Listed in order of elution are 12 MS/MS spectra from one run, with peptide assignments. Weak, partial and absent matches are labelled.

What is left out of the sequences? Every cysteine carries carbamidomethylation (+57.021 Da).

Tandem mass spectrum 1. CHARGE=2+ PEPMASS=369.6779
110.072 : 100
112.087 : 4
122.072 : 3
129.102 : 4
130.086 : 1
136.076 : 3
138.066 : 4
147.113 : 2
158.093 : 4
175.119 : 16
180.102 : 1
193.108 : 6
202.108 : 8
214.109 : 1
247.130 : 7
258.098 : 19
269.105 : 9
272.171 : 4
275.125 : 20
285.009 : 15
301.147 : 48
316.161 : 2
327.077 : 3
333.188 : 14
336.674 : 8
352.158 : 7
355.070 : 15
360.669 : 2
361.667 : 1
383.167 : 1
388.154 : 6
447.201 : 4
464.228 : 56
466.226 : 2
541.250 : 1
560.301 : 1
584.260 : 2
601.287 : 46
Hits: {"HHMGTR": "probable"}
PTMs: none
Precursor mass error: +2.9 ppm
Bond coverage: 4 of 5
Order taken from the database: G4-T5
Explained peaks: imm H 110.072; imm R-NH3 112.087; y1-NH3 158.093; y1 175.119; a2 247.130; internal-HM 269.105; b2 275.125; y5++ 301.147; y3-NH3 316.161; y3 333.188; p-H2O++ 360.669; b3-H2O 388.154; y4-NH3 447.201; y4 464.228; y5-NH3 584.260; y5 601.287

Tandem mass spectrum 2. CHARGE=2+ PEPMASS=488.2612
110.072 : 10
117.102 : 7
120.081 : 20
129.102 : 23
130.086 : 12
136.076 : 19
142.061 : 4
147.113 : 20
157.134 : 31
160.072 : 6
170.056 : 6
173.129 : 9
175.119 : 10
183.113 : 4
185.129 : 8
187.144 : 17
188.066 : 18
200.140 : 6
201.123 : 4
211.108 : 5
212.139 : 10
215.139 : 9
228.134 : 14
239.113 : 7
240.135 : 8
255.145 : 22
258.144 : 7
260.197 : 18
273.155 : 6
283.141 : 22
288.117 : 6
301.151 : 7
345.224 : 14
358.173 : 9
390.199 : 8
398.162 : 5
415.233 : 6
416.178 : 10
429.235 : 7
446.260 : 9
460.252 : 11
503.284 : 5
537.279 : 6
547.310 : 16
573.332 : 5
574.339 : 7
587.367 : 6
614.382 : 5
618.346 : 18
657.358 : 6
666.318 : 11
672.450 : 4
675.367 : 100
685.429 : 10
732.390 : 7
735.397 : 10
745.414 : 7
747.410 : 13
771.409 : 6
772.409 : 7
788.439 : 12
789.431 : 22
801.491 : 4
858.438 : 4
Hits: {"[Carbamyl]-GSLGATGEIK": "confident"}
PTMs: carbamylation on the N-terminus
Precursor mass error: +4.7 ppm
Bond coverage: 7 of 9
Order taken from the database: G1-S2, G7-E8
Explained peaks: y1-H2O 129.102; y1-NH3 130.086; y1 147.113; a2 160.072; b2-H2O 170.056; b2 188.066; internal-SLG-H2O 240.135; internal-SLG 258.144; y2 260.197; a3 273.155; b3-H2O 283.141; internal-TGE 288.117; b3 301.151; b4 358.173; y4-NH3 429.235; y4 446.260; y5 547.310; y6 618.346; y7-H2O 657.358; y7 675.367

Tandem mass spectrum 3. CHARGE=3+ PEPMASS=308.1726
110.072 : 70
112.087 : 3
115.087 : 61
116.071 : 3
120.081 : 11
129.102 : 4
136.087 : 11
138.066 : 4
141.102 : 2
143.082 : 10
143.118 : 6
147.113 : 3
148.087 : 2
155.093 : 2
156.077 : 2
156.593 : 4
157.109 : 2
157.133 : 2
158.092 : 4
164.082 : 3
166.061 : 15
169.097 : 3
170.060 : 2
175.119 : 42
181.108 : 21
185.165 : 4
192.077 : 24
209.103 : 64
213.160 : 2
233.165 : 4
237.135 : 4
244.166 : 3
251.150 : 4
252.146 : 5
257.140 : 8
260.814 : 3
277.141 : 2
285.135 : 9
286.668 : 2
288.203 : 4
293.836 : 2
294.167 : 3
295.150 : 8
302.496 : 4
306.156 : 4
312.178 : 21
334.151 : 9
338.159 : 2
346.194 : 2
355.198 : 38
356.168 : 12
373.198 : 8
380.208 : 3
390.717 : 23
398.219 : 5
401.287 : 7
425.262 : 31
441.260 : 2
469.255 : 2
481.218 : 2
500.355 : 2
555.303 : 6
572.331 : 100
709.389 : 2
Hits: {"[Carbamyl]-VAHFIHR": "confident"}
PTMs: carbamylation on the N-terminus
Precursor mass error: +2.9 ppm
Bond coverage: 6 of 6
Order taken from the database: none
Explained peaks: imm H 110.072; imm R-NH3 112.087; a1 115.087; imm F 120.081; b1 143.082; y2++ 156.593; y1-H2O 157.109; y1-NH3 158.092; y1 175.119; internal-AH-CO 181.108; internal-AH 209.103; y5+++ 237.135; internal-IH 251.150; internal-HF-CO 257.140; y6+++ 260.814; internal-HF 285.135; y4++ 286.668; y2-H2O 294.167; y2-NH3 295.150; p-NH3+++ 302.496; y2 312.178; y5++ 355.198; y6++ 390.717; internal-HFI 398.219; y3 425.262; internal-AHFI 469.255; y4-NH3 555.303; y4 572.331; y5 709.389

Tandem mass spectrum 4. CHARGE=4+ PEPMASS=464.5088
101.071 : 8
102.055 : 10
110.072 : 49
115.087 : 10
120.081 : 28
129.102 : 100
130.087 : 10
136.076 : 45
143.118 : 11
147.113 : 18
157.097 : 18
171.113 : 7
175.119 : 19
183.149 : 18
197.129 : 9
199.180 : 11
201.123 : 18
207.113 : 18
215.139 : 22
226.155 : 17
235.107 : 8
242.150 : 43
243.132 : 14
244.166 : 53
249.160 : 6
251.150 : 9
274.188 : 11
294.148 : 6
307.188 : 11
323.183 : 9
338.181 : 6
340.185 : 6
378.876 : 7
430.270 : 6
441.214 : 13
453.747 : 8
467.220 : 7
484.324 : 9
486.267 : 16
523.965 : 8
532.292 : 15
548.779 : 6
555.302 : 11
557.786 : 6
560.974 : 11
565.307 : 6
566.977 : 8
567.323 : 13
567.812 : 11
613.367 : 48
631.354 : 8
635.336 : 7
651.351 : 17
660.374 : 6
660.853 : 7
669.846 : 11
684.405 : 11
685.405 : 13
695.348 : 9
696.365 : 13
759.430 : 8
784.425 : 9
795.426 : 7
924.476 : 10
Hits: {"[Carbamyl]-IELHGKPIEVEHSVPK": "confident"}
PTMs: carbamylation on the N-terminus
Precursor mass error: +3.3 ppm
Bond coverage: 12 of 15
Order taken from the database: G5-K6, P7-I8, S13-V14
Explained peaks: imm E 102.055; imm H 110.072; a1 129.102; y1-NH3 130.087; y1 147.113; b1 157.097; y2-H2O 226.155; y2 244.166; internal-HGK 323.183; internal-PIE 340.185; y10+++ 378.876; y4 430.270; y13+++ 486.267; y14+++ 523.965; y15+++ 566.977; y5 567.323; y10++ 567.812; y12++ 660.374; y6 696.365; y7 795.426; y8 924.476

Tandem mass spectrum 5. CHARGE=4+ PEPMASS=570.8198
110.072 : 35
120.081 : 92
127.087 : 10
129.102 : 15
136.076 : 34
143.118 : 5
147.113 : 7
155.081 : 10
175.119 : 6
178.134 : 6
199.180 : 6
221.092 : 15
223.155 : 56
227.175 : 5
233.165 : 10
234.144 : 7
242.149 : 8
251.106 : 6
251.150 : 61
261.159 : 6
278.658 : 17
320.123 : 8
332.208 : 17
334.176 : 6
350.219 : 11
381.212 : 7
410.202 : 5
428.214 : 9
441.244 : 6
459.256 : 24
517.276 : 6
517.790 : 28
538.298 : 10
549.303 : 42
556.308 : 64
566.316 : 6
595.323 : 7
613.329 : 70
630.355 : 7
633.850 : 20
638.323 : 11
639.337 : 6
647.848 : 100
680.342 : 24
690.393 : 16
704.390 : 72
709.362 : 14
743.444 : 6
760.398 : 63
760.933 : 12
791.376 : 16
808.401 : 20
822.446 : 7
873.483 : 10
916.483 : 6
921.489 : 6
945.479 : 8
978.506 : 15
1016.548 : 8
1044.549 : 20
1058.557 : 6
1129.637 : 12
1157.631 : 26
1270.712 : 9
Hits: {"HIVTGTTRPAPYIIFGPPGTGK": "confident"}
PTMs: none
Precursor mass error: +3.3 ppm
Bond coverage: 11 of 21
Order taken from the database: H1-I2, T4-A10, P18-G21
Explained peaks: imm H 110.072; imm F 120.081; internal-GP-CO 127.087; y1-H2O 129.102; imm Y 136.076; y1 147.113; internal-GP 155.081; internal-II-CO 199.180; a2 223.155; internal-II 227.175; internal-IF-CO 233.165; b2 251.150; internal-IF 261.159; y6++ 278.658; b3-H2O 332.208; b3 350.219; internal-PPGTG 410.202; y5-H2O 441.244; y5 459.256; b10++ 517.790; y6-H2O 538.298; y6 556.308; b11++ 566.316; y7-H2O 595.323; y7 613.329; b12-NH3++ 639.337; b12++ 647.848; b13++ 704.390; y8 760.398; b14++ 760.933; y9 873.483
Probably co-isolated: YGIQMPAFSK [z=2] - b2 221.092; y2 234.144; b3 334.176; y3 381.212; y5 549.303; y6 680.342; y7 808.401; y8 921.489; y9 978.506

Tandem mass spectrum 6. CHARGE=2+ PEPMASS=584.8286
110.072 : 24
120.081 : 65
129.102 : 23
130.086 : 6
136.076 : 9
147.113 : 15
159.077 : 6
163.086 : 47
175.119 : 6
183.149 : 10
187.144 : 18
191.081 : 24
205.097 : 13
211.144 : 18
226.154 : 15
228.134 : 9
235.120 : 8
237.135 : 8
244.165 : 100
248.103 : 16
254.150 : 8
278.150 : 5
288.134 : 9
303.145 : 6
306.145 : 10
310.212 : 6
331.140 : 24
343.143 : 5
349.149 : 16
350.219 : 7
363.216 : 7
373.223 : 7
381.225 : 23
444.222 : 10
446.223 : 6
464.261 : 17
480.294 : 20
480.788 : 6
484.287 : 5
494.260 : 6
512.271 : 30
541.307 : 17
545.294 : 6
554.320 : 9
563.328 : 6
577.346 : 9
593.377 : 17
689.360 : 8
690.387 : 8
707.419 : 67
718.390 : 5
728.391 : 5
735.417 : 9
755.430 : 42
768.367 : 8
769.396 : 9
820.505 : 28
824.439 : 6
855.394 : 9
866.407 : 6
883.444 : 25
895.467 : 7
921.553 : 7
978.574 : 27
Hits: {"[Carbamyl]-FGTINIVHPK": "confident"}
PTMs: carbamylation on the N-terminus
Precursor mass error: +2.2 ppm
Bond coverage: 9 of 9
Order taken from the database: none
Explained peaks: imm H 110.072; imm F 120.081; y1-H2O 129.102; y1-NH3 130.086; y1 147.113; internal-GT 159.077; a1 163.086; b1 191.081; y2-H2O 226.154; internal-IN 228.134; internal-HP 235.120; internal-VH 237.135; y2 244.165; b2 248.103; b3-H2O 331.140; b3 349.149; internal-IVH 350.219; y3-H2O 363.216; y3 381.225; b4-H2O 444.222; internal-NIVH 464.261; y4 480.294; y9-H2O++ 480.788; y5 593.377; b6 689.360; y6-NH3 690.387; y6 707.419; y7 820.505; y8 921.553; y9 978.574

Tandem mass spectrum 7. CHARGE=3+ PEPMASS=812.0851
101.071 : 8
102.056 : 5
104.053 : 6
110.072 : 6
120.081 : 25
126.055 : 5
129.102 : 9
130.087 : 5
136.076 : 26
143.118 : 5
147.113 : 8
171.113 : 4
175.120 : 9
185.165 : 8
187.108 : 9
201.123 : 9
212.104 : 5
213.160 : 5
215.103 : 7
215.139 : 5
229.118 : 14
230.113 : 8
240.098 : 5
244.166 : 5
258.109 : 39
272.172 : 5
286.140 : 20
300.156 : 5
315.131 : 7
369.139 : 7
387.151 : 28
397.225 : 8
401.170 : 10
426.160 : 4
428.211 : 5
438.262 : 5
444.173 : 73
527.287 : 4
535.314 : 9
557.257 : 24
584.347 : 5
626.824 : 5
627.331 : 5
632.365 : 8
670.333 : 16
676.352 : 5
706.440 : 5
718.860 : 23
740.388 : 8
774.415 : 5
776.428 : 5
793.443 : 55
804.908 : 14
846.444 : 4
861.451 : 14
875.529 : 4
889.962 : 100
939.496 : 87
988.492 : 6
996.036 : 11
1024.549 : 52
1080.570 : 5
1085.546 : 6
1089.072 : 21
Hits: {"[Carbamyl]-DVEGIVGLEQVSSLGDGPPGGRPR": "confident"}
PTMs: carbamylation on the N-terminus
Precursor mass error: +3.6 ppm
Bond coverage: 13 of 23
Order taken from the database: D1-V2, S12-D16, G17-R22
Explained peaks: imm Q 101.071; imm E 102.056; internal-GI-CO 143.118; internal-GI 171.113; y1 175.120; internal-IV-CO 185.165; internal-VS 187.108; internal-SL 201.123; internal-PGG 212.104; internal-IV 213.160; internal-VE 229.118; a2 230.113; b2-H2O 240.098; b2 258.109; y2 272.172; internal-VEG 286.140; internal-EGI 300.156; b3-H2O 369.139; b3 387.151; y8++ 397.225; b4-H2O 426.160; internal-GLEQ 428.211; b4 444.173; b5 557.257; y13++ 626.824; y13++ isotope 627.331; y14++ 676.352; y15++ 740.388; y8 793.443; y16++ 804.908; y17++ 861.451; y18++ 889.962; y19++ 939.496; y20++ 996.036; y21++ 1024.549; y22++ 1089.072

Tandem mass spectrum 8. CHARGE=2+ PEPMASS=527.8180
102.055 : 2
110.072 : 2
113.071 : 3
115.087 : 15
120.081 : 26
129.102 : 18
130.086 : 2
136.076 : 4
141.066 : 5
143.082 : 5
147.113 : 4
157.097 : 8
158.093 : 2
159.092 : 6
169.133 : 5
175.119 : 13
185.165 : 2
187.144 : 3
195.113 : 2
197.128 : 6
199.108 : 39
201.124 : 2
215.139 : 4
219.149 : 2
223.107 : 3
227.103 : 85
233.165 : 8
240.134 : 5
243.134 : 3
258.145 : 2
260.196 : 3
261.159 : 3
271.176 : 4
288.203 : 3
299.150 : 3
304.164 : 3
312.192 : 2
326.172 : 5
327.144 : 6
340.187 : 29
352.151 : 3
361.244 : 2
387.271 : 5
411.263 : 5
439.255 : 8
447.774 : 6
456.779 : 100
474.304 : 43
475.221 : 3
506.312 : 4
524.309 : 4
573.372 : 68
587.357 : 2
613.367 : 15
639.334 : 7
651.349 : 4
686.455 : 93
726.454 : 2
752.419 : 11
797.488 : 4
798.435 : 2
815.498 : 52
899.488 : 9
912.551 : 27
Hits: {"[Carbamyl]-VPEIVSVLR": "confident"}
PTMs: carbamylation on the N-terminus
Precursor mass error: +3.0 ppm
Bond coverage: 8 of 8
Order taken from the database: none
Explained peaks: imm E 102.055; a1 115.087; b1 143.082; y1-NH3 158.093; y1 175.119; internal-PE-CO 199.108; internal-EI-CO 215.139; internal-PE 227.103; b2 240.134; internal-EI 243.134; y2-NH3 271.176; y2 288.203; internal-PEI 340.187; y3 387.271; internal-PEIV 439.255; y8-H2O++ 447.774; y8++ 456.779; y4 474.304; y5 573.372; y6 686.455; y7-H2O 797.488; y7 815.498; y8 912.551

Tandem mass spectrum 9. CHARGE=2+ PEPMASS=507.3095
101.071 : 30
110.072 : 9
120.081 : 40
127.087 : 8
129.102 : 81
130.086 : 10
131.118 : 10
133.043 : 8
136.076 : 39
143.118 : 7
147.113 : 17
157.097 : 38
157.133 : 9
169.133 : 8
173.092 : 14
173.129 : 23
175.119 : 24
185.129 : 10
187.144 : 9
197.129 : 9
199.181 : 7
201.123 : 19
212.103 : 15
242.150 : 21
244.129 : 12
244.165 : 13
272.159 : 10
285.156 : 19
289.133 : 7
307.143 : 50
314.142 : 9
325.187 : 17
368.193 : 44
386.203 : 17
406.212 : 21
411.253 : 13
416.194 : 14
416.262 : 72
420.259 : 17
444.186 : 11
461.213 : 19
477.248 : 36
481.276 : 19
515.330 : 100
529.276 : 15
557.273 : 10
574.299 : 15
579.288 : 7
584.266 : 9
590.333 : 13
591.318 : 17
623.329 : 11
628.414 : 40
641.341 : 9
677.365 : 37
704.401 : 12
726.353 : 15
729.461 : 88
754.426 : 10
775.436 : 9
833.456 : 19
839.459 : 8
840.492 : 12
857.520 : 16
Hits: {"[Carbamyl]-LQTLVGALR": "confident"}
PTMs: carbamylation on the N-terminus
Precursor mass error: +1.5 ppm
Bond coverage: 6 of 8
Order taken from the database: G6-L8
Explained peaks: imm Q 101.071; a1 129.102; b1 157.097; internal-AL-CO 157.133; y1 175.119; internal-AL 185.129; internal-GAL 242.150; b2 285.156; b3-H2O 368.193; b3 386.203; y4 416.262; y8-H2O++ 420.259; b4-H2O 481.276; y5 515.330; y6 628.414; y7 729.461; y8-NH3 840.492; y8 857.520

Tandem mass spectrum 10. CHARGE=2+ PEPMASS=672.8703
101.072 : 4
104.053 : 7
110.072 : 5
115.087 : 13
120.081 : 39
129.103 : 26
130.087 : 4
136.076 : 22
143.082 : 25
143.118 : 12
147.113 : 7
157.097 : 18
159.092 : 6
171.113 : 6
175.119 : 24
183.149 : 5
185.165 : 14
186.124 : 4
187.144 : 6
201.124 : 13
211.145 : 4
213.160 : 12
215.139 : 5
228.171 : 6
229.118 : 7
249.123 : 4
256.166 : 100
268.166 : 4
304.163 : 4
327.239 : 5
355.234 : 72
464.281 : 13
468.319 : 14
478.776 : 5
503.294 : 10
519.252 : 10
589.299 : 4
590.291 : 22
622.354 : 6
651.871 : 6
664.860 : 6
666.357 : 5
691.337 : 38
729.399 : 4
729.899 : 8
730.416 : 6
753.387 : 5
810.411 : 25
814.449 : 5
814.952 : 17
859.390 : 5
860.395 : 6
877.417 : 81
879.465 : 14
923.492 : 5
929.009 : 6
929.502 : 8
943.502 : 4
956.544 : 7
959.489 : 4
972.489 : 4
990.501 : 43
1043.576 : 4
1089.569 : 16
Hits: {"[Carbamyl]-VIVLWTANTER": "confident"}
PTMs: carbamylation on the N-terminus
Precursor mass error: +4.7 ppm
Bond coverage: 9 of 10
Order taken from the database: N8-T9
Explained peaks: a1 115.087; b1 143.082; imm W 159.092; y1 175.119; internal-IV-CO 185.165; internal-IV 213.160; a2 228.171; b2 256.166; y2 304.163; a3 327.239; b3 355.234; b4 468.319; y4 519.252; y5 590.291; y6 691.337; y7-NH3 860.395; y7 877.417; b8-NH3 923.492; y8-H2O 972.489; y8 990.501; y9 1089.569

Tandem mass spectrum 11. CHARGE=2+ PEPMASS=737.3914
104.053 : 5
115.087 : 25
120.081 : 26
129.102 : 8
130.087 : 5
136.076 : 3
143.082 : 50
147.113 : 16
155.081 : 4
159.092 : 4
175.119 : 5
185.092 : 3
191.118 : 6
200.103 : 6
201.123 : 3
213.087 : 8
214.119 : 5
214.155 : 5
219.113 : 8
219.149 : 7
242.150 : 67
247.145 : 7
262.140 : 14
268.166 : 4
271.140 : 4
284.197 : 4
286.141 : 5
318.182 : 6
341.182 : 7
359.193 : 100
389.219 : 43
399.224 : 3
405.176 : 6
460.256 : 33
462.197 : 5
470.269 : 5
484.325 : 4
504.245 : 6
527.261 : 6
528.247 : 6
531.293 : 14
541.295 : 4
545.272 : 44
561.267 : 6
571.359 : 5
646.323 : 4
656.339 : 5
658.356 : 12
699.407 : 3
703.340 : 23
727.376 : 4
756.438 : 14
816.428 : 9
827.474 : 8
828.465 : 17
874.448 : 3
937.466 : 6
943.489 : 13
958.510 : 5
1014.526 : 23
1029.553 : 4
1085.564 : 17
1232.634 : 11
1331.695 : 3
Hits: {"[Carbamyl]-VVFAADGILWPDK": "confident"}
PTMs: carbamylation on the N-terminus
Precursor mass error: +1.3 ppm
Bond coverage: 12 of 12
Order taken from the database: none
Explained peaks: a1 115.087; imm F 120.081; y1-H2O 129.102; y1-NH3 130.087; b1 143.082; y1 147.113; imm W 159.092; internal-PD-CO 185.092; internal-FA-CO 191.118; internal-PD 213.087; a2 214.155; internal-FA 219.113; internal-VF-CO 219.149; b2 242.150; internal-VF 247.145; y2 262.140; internal-GIL 284.197; internal-DGI 286.141; internal-VFA 318.182; y3-H2O 341.182; y3 359.193; b3 389.219; internal-DGIL 399.224; internal-FAAD 405.176; b4 460.256; y4-H2O 527.261; y4-NH3 528.247; b5 531.293; y4 545.272; b6 646.323; y5 658.356; b7 703.340; b8 816.428; y7 828.465; y8 943.489; y9 1014.526; y10 1085.564; y11 1232.634; y12 1331.695

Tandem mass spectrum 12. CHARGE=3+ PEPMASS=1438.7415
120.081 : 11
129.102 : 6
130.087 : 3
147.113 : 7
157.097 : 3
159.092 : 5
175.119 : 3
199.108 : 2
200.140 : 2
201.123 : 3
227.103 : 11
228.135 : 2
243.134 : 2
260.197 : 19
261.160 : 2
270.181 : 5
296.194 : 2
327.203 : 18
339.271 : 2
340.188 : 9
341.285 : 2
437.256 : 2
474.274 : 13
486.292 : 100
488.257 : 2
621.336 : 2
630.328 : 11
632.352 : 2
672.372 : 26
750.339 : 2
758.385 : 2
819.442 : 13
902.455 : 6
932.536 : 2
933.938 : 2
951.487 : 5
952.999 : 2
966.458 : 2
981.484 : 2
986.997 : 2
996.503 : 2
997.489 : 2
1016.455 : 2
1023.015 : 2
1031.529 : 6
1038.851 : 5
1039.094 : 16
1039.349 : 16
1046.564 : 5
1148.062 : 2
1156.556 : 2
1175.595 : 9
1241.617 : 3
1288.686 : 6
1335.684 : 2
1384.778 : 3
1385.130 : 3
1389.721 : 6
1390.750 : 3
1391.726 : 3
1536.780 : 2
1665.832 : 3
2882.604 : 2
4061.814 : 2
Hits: {"SLSLDSFLLNHSLEYTVAALSSWLEFTLENIFWPELK selected as M+1": "possible", "SLSLDSFLLN[Deamidated]HSLEYTVAALSSWLEFTLENIFWPELK": "possible"}
The extra dalton could be deamidation or an isotope peak.
Explained peaks (top candidate): imm F 120.081; y1-H2O 129.102; y1-NH3 130.087; y1 147.113; imm W 159.092; internal-PE-CO 199.108; internal-LN-CO 200.140; b2 201.123; internal-PE 227.103; internal-LN 228.135; internal-LE 243.134; y2 260.197; internal-FL 261.160; internal-PEL 340.188; y4 486.292; y5 672.372; y6 819.442; b16-NH3++ 902.455; y7 932.536; b17-H2O++ 951.487; b18-H2O++ 986.997; b19-NH3++ 1023.015; b19++ 1031.529; y8 1046.564; y9 1175.595; y10 1288.686; y11 1389.721; y12 1536.780; y13 1665.832

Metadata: Source species: Homo sapiens. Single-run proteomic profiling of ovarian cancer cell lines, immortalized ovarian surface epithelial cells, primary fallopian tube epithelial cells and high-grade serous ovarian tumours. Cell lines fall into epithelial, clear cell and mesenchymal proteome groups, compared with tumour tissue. Protein cleavage by trypsin. Fragmentation used: HCD.